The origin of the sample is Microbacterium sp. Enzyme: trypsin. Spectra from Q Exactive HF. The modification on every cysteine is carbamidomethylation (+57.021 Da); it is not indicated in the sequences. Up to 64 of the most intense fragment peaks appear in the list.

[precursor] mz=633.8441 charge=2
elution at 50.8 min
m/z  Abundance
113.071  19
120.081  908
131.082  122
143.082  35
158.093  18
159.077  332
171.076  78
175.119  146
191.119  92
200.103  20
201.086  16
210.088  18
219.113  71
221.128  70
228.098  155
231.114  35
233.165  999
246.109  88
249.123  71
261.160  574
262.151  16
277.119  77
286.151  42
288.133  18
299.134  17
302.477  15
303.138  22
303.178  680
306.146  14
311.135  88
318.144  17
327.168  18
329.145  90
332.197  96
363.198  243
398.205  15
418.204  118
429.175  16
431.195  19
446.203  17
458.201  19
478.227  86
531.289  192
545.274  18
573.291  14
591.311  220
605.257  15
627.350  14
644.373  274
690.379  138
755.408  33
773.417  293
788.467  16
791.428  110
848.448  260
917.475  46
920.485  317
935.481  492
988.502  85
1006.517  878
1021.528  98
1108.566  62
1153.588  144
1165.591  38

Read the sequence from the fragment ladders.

The precursor sits at m/z 633.8441 with charge 2+, so the neutral mass is 1265.674 Da.

y ions read from the C-terminal end; the starting point is water plus a proton (19.018):
y1 175.119: +156.101 = R
y2 262.151: +87.032 = S
y3 363.198: +101.047 = T
y4 478.227: +115.029 = D
y5 591.311: +113.084 = L/I
y6 690.379: +99.068 = V
y7 791.428: +101.049 = T
y8 848.448: +57.020 = G
y9 935.481: +87.033 = S
y10 1006.517: +71.036 = A
y11 1153.588: +147.071 = F
Last y ion to whole peptide (MH+): 113.09 = L/I

Reading the b ions from the N-terminus, with a proton (1.007) as the start:
b2 261.160: +260.153 = a gap that may be F + L/I (this step gives no order)
b3 332.197: +71.037 = A

Match = IFASGTVLDTSR, mass (calc.) = 1265.662 Da. Telling L from I takes more than these masses.

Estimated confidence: good, 90%
Peak annotations: 120.081 (immonium F); 158.093 (y1-NH3); 175.119 (y1); 191.119 (int(FA-CO)); 219.113 (int(FA)); 233.165 (a2); 261.160 (b2); 262.151 (y2); 288.133 (int(FAS-H2O)); 306.146 (int(FAS)); 332.197 (b3); 363.198 (y3); 478.227 (y4); 591.311 (y5); 690.379 (y6); 773.417 (y7-H2O); 791.428 (y7); 848.448 (y8); 917.475 (y9-H2O); 935.481 (y9); 988.502 (y10-H2O); 1006.517 (y10); 1153.588 (y11)
Probably mixed in: TGSTFEIIDQR [z=2] - 159.077 (b2); 246.109 (b3); 303.178 (y2); 418.204 (y3); 531.289 (y4); 644.373 (y5); 920.485 (y7); 1021.528 (y8); 1108.566 (y9); 1165.591 (y10)